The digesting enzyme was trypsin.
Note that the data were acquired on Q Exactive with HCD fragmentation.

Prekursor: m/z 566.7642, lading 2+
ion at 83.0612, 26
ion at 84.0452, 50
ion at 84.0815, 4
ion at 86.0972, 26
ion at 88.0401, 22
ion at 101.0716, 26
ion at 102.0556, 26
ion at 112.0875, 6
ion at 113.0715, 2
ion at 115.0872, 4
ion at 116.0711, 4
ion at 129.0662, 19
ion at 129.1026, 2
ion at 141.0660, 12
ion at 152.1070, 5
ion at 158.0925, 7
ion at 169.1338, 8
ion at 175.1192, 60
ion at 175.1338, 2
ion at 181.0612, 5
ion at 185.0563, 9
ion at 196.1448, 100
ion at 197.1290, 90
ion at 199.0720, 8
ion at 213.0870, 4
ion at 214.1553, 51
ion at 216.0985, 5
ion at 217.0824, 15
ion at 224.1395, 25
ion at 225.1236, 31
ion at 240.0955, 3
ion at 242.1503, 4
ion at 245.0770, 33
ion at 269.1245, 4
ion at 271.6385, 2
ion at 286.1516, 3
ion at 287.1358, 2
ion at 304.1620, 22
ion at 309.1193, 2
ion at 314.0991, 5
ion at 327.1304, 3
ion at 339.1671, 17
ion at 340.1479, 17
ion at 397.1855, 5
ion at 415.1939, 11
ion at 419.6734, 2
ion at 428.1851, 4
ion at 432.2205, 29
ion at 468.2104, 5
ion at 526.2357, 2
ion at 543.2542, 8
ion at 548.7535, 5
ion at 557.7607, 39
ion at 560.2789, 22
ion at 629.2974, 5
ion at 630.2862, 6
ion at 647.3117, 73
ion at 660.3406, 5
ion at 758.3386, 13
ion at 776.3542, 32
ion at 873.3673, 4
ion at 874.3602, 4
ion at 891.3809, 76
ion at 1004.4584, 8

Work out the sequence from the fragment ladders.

Since the precursor at m/z 566.7642 has charge 2+, its neutral mass is 1131.514 Da.

The y series goes from the C-terminus, and its starting value is water plus a proton (19.018):
y1 175.1192: +156.1014 = R
y2 304.1620: +129.0428 = E
y3 432.2205: +128.0585 = Q
y4 560.2789: +128.0584 = Q
y5 647.3117: +87.0328 = S
y6 776.3542: +129.0425 = E
y7 891.3809: +115.0267 = D
y8 1004.4584: +113.0775 = L/I
What remains between the final y ion and the whole peptide (MH+)? 128.06 = Q

Assigned peptide QLDESQQER, theoretical mass 1131.516 Da. The steps do not tell L from I, so the letters chosen there are not shown by the ladders.

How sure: very strong
Fragment ions: 84.0452 is imm(E-H2O) | 86.0972 is imm(L/I) | 88.0401 is imm(D) | 101.0716 is a1 | 102.0556 is imm(E) | 112.0875 is imm(R-NH3) | 158.0925 is y1-NH3 | 175.1192 is y1 | 199.0720 is int. ES-H2O | 214.1553 is a2 | 216.0985 is int. SQ | 217.0824 is int. ES | 224.1395 is b2-H2O | 225.1236 is b2-NH3 | 242.1503 is b2 | 245.0770 is int. DE | 271.6385 is y4-H2O++ | 286.1516 is y2-H2O | 287.1358 is y2-NH3 | 304.1620 is y2 | 339.1671 is b3-H2O | 340.1479 is b3-NH3 | 415.1939 is y3-NH3 | 432.2205 is y3 | 468.2104 is b4-H2O | 543.2542 is y4-NH3 | 557.7607 is parent-H2O++ | 560.2789 is y4 | 629.2974 is y5-H2O | 630.2862 is y5-NH3 | 647.3117 is y5 | 758.3386 is y6-H2O | 776.3542 is y6 | 873.3673 is y7-H2O | 874.3602 is y7-NH3 | 891.3809 is y7 | 1004.4584 is y8